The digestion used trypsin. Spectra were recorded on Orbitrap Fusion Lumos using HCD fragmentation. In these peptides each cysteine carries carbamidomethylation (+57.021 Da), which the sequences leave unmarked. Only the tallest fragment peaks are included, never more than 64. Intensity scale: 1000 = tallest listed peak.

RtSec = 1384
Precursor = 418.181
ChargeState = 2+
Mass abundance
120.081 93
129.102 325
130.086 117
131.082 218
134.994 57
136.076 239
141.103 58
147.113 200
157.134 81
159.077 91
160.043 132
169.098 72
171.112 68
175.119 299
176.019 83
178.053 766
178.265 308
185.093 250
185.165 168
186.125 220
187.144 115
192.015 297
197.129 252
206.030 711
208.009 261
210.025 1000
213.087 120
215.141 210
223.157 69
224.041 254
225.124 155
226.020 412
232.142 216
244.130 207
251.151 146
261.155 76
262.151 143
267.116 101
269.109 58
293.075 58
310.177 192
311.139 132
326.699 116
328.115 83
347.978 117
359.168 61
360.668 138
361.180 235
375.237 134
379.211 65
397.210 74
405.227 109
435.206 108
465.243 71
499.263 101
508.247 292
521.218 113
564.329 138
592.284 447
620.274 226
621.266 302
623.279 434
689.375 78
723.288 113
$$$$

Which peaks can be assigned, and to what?
175.119: y1 | 232.142: y2 | 361.180: y3 | 508.247: y4 | 623.279: y5 | 360.668: y6 2+ | 213.087: b2 | 328.115: b3 | 185.093: a2 | 120.081: immonium F

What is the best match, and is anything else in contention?
1) DPDFEGR 0.99

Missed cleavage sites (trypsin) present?
No.

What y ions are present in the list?
y1, y2, y3, y4, y5 and y6.

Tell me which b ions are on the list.
b2 and b3.